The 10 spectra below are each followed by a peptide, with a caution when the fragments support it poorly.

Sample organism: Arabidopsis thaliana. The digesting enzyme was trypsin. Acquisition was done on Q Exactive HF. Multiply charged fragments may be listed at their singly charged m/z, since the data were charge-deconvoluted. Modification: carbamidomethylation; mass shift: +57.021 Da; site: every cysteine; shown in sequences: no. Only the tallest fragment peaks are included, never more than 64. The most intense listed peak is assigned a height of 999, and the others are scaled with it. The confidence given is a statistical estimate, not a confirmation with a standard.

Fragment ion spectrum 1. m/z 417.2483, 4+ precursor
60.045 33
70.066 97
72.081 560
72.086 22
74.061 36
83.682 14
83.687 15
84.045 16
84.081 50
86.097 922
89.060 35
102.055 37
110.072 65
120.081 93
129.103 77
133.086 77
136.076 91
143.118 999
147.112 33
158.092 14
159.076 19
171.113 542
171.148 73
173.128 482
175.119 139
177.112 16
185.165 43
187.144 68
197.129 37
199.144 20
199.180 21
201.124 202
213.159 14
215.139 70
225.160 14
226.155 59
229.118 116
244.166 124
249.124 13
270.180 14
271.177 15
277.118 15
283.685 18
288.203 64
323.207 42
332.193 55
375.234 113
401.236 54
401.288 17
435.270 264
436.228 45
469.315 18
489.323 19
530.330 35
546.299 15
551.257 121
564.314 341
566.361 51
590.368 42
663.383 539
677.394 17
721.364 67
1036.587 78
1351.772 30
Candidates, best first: {"SLLTTIHGIYPPKPK isolated at M+1": 0.75, "anything else": 0.25}
Matched peaks: 60.045 = a1; 70.066 = imm. P; 74.061 = y1(2+); 84.081 = imm. K-17; 86.097 = imm. L/I; 110.072 = imm. H; 129.103 = y1-18; 136.076 = imm. Y; 147.112 = y1; 173.128 = a2; 201.124 = b2; 226.155 = y2-18; 244.166 = y2; 283.685 = y5(2+); 323.207 = int(PPK); 469.315 = y4; 566.361 = y5; 1036.587 = y9; 1351.772 = y12

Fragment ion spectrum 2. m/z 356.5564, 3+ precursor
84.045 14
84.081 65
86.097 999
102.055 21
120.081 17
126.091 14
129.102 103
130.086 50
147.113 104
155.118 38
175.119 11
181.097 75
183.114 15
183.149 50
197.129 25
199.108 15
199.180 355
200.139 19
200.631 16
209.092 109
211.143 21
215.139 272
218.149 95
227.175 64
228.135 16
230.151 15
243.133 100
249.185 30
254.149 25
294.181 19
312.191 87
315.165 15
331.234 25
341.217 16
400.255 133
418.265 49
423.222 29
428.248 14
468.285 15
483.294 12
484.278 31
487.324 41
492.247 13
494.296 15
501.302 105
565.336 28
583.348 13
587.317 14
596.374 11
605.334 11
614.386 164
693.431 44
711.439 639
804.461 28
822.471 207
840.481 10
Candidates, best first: {"LLRHGPVFK isolated at M+1": 0.35, "anything else": 0.65}
Matched peaks: 84.081 = imm. K-17; 86.097 = imm. L/I; 120.081 = imm. F; 129.102 = y1-18; 130.086 = y1-17; 147.113 = y1; 197.129 = y3(2+); 199.180 = a2; 227.175 = b2; 254.149 = int(GPV); 294.181 = y2; 840.481 = y7

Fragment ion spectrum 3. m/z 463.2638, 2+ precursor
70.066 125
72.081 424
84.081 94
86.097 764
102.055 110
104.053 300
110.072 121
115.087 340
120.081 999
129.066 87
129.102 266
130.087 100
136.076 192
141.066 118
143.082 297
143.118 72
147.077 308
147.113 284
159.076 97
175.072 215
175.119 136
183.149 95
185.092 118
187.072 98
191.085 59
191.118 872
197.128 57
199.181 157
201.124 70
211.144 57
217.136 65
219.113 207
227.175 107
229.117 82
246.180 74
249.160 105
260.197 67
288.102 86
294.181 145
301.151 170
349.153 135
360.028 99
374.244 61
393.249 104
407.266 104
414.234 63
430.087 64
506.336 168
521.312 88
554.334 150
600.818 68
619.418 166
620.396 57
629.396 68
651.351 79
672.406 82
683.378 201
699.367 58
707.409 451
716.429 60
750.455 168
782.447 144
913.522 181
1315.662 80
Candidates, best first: {"SSMLLFVK isolated at M+1": 0.99}
Share of listed intensity explained: 41%
Matched peaks: 72.081 = imm. V; 84.081 = imm. K-17; 86.097 = imm. L/I; 104.053 = imm. M; 120.081 = imm. F; 129.102 = y1-18; 130.087 = y1-17; 147.077 = a2; 147.113 = y1; 175.072 = b2; 246.180 = y2; 288.102 = b3-18; 374.244 = int(LLF); 393.249 = y3; 506.336 = y4; 619.418 = y5; 750.455 = y6

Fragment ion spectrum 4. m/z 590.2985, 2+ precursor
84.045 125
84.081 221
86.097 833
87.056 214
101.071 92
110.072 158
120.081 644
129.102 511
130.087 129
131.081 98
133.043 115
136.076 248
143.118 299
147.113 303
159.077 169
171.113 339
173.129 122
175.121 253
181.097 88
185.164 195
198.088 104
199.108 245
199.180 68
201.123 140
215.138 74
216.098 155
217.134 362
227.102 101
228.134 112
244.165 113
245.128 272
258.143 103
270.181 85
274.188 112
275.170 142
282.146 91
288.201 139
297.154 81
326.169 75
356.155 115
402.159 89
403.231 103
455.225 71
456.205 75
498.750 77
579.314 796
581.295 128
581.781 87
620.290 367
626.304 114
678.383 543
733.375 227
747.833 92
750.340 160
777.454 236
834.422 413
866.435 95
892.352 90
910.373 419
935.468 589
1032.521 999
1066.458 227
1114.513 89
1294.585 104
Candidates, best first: {"FPTTLTS[Formyl]EQK": 0.55, "FPTTLT[Formyl]SEQK": 0.35}
Matched peaks for the first candidate: 84.045 = imm. E-18; 84.081 = imm. K-17; 86.097 = imm. L/I; 101.071 = imm. Q; 120.081 = imm. F; 129.102 = y1-18; 130.087 = y1-17; 147.113 = y1; 217.134 = a2; 245.128 = b2; 258.143 = y2-17; 275.170 = y2; 581.295 = parent-18(2+); 581.781 = parent-17(2+); 620.290 = y5; 733.375 = y6; 834.422 = y7; 935.468 = y8; 1032.521 = y9

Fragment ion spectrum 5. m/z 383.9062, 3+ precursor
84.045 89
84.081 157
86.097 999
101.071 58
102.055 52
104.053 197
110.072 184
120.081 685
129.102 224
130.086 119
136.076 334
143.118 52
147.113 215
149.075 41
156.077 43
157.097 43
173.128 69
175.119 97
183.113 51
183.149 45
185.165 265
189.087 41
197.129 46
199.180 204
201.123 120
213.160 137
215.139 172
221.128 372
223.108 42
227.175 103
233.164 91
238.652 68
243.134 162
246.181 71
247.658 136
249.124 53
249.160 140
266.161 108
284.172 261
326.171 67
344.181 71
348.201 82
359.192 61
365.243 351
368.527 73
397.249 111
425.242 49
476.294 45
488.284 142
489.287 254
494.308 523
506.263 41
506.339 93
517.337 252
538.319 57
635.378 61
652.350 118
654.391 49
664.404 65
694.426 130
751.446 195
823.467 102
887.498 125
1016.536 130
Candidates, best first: {"VLLETVPIHK isolated at M+1": 0.99}
Share of listed intensity explained: 42%
Matched peaks: 84.045 = imm. E-18; 84.081 = imm. K-17; 86.097 = imm. L/I; 102.055 = imm. E; 110.072 = imm. H; 129.102 = y1-18; 130.086 = y1-17; 147.113 = y1; 185.165 = a2; 213.160 = b2; 247.658 = y4(2+); 266.161 = y2-18; 284.172 = y2; 326.171 = int(LET-18); 344.181 = int(LET); 348.201 = int(PIH); 476.294 = y4-18; 494.308 = y4; 538.319 = b5-18; 694.426 = y6; 823.467 = y7

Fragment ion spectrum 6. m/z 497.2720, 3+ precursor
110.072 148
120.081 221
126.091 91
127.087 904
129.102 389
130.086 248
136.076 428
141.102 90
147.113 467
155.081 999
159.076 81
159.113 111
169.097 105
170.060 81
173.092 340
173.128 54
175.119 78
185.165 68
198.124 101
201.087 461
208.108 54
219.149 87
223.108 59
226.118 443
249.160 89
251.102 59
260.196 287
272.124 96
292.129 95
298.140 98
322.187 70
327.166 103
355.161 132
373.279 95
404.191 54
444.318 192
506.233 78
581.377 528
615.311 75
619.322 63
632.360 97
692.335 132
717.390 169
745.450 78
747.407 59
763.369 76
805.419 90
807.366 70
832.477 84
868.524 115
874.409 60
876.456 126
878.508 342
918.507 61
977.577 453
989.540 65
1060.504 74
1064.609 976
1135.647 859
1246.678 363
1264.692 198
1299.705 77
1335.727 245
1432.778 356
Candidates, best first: {"GPAEASVD[Dehydrated]TVHAILK": 0.75, "GPAEASVDT[Dehydrated]VHAILK": 0.10}
Protein: Phragmoplastin DRP1A (DRP1A, P42697) | Position in protein: 420-434 | Protein's organism: Arabidopsis thaliana
Matched peaks for the first candidate: 110.072 = imm. H; 127.087 = a2; 129.102 = y1-18; 130.086 = y1-17; 141.102 = int(PA-28); 147.113 = y1; 155.081 = b2; 159.076 = int(AS); 169.097 = int(PA); 173.092 = int(AE-28); 198.124 = a3; 201.087 = int(AE); 208.108 = b3-18; 226.118 = b3; 260.196 = y2; 272.124 = int(AEA); 298.140 = int(PAE); 322.187 = int(HAI); 327.166 = a4; 355.161 = b4; 373.279 = y3; 444.318 = y4; 581.377 = y5; 878.508 = y8; 977.577 = y9; 1064.609 = y10; 1135.647 = y11; 1246.678 = y12-18; 1264.692 = y12; 1335.727 = y13; 1432.778 = y14

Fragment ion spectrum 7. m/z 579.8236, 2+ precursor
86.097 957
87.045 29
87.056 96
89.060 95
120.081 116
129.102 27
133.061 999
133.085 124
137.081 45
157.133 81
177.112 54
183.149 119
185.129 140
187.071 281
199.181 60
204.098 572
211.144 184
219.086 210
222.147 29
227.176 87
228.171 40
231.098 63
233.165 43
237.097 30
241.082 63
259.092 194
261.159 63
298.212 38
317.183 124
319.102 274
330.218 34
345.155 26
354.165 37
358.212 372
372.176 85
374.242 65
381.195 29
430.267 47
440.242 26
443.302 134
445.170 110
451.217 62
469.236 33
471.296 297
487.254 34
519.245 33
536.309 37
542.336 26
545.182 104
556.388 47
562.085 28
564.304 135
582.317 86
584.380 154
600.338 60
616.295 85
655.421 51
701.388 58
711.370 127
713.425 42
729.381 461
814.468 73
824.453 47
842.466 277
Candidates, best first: {"EELPLFILAN": 0.99}
Share of listed intensity explained: 78% | Cleavage: one end was not made by the enzyme
Matched peaks: 86.097 = imm. L/I; 87.056 = imm. N; 120.081 = imm. F; 133.061 = y1; 157.133 = int(LA-28); 183.149 = int(LP-28); 185.129 = int(LA); 187.071 = y2-17; 199.181 = int(IL-28); 204.098 = y2; 211.144 = int(LP); 227.176 = int(IL); 231.098 = a2; 233.165 = int(LF-28); 241.082 = b2-18; 259.092 = b2; 261.159 = int(LF); 298.212 = int(ILA); 317.183 = y3; 354.165 = b3-18; 358.212 = int(PLF); 372.176 = b3; 374.242 = int(LFI); 430.267 = y4; 451.217 = b4-18; 471.296 = int(LPLF); 564.304 = b5-18; 582.317 = b5; 584.380 = int(PLFIL); 655.421 = int(PLFILA); 701.388 = a6; 711.370 = b6-18; 729.381 = b6; 814.468 = a7; 824.453 = b7-18; 842.466 = b7

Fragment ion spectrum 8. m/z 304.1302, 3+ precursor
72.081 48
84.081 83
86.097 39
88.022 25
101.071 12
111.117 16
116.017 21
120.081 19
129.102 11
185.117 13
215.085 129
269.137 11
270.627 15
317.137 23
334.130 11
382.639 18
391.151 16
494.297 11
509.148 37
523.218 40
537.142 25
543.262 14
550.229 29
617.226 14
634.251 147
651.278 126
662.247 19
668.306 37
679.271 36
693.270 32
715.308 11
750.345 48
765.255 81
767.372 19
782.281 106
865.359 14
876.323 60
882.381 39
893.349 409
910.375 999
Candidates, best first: none found

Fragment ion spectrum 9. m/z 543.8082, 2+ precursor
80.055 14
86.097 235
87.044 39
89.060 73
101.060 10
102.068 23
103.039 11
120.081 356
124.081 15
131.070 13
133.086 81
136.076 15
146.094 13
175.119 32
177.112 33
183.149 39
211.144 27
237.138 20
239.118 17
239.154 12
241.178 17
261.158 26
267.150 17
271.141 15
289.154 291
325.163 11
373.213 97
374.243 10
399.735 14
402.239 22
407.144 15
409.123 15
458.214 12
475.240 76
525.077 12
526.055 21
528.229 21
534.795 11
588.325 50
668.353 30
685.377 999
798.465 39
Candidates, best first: {"[Formyl]-LFLPLWNR": 0.85, "anything else": 0.15}
Share of listed intensity explained: 77%
Matched peaks: 86.097 = imm. L/I; 120.081 = imm. F; 175.119 = y1; 183.149 = int(LP-28); 211.144 = int(LP); 261.158 = a2; 271.141 = b2-18; 289.154 = b2; 374.243 = a3; 399.735 = y6(2+); 402.239 = b3; 458.214 = y3-17; 475.240 = y3; 588.325 = y4; 668.353 = y5-17; 685.377 = y5

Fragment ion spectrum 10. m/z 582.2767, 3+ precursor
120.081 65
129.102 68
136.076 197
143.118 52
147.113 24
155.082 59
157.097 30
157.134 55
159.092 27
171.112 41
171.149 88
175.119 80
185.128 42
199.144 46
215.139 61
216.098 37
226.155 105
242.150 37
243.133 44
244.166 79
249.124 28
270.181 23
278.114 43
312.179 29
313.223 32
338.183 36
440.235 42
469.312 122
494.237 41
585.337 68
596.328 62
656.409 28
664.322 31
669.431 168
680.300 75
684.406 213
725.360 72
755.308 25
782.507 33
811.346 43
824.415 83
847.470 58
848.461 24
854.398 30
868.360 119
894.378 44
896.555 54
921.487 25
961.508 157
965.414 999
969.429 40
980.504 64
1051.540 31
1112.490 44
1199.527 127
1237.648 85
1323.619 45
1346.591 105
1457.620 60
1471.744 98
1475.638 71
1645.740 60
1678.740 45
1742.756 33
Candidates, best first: {"VGIEFSE[Methyl]DEEGVQHR": 0.85, "anything else": 0.15}
Share of listed intensity explained: 20%
Matched peaks: 120.081 = imm. F; 129.102 = a2; 157.097 = b2; 175.119 = y1; 270.181 = b3; 312.179 = y2; 440.235 = y3; 596.328 = y5; 725.360 = y6; 854.398 = y7; 969.429 = y8; 1112.490 = y9; 1199.527 = y10; 1346.591 = y11; 1457.620 = y12-18; 1475.638 = y12; 1645.740 = y14